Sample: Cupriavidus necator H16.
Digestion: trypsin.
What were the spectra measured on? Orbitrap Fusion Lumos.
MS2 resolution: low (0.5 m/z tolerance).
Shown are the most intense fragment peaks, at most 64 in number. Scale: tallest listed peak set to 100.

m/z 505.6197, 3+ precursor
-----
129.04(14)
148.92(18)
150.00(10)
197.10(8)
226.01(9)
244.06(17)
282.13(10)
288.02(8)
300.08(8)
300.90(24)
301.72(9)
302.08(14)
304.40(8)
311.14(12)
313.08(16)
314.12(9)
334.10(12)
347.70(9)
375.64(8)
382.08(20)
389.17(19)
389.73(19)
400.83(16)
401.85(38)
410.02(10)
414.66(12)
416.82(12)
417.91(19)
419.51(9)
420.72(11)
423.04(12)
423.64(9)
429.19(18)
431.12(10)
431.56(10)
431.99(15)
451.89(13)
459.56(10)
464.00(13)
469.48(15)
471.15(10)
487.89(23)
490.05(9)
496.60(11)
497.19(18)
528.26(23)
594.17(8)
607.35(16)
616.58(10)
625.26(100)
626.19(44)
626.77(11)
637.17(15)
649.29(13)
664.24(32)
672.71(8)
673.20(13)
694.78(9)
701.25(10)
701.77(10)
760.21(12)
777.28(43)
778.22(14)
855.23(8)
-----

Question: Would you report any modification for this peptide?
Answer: Negative.

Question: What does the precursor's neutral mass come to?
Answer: Computed: 1513.837 Da. Method: (m/z − 1.00728) × 3.

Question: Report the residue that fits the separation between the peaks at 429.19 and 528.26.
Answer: gap=99.07; residue=valine (V); residue mass=99.07

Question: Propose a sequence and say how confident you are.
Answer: LGINHNQIPVNAPK, probability 99%

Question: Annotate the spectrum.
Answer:
- y6, 625.26
- y6 M+1, 626.19
- b7, 777.28
- y5, 528.26
- b7^2, 389.17
- y4, 429.19
- y2, 244.06
- y1-H2O, 129.04
- b7 M+1, 778.22
- b6, 649.29
- y13^2, 701.25
- y12^2, 672.71

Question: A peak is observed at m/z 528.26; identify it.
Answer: m/z 528.26, ion y5, the last 5 residues (VNAPK), charge 1+.

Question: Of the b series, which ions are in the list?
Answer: b6 and b7.